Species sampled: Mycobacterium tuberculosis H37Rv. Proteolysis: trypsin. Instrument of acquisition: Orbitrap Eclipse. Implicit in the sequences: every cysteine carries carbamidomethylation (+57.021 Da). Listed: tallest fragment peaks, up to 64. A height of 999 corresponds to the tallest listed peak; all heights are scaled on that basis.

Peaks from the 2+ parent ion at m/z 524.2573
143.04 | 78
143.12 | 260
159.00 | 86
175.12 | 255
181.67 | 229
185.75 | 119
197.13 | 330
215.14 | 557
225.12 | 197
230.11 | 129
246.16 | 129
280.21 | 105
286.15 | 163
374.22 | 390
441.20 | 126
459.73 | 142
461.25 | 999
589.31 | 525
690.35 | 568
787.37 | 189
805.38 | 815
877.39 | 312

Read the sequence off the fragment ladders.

Neutral mass 1046.500 Da (precursor m/z 524.2573, 2+).

Starting from water plus a proton (19.018), the y series reads from the C-terminus:
y1 175.12: +156.10 = R
y2 246.16: +71.04 = A
y 374.22: +128.06 = possibly Q, or A + G (order not shown)
y 461.25: +87.03 = S
y 589.31: +128.06 = Q
y 690.35: +101.04 = T
y 805.38: +115.03 = D
Last y ion to whole peptide (MH+): 242.13 = possibly E + L/I, or K + N (order not shown)

Result: [gap 242.13]DTQS[gap 128.06]AR, incomplete where a mass is shown.

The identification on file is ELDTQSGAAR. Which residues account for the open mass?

EL accounts for the 242.13 gap (calc. 242.127).
GA accounts for the 128.06 gap (calc. 128.059).
Whole peptide: calculated 1046.499 Da, measured 1046.500.

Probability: 0.99
Fragment assignments: 175.12 y1, 246.16 y2, 374.22 y4, 461.25 y5, 589.31 y6, 690.35 y7, 805.38 y8, 459.73 y9²⁺, 286.15 y6-H2O²⁺, 787.37 y8-H2O, 225.12 b2-H2O, 441.20 b4-H2O, 215.14 a2, 230.11 TQ internal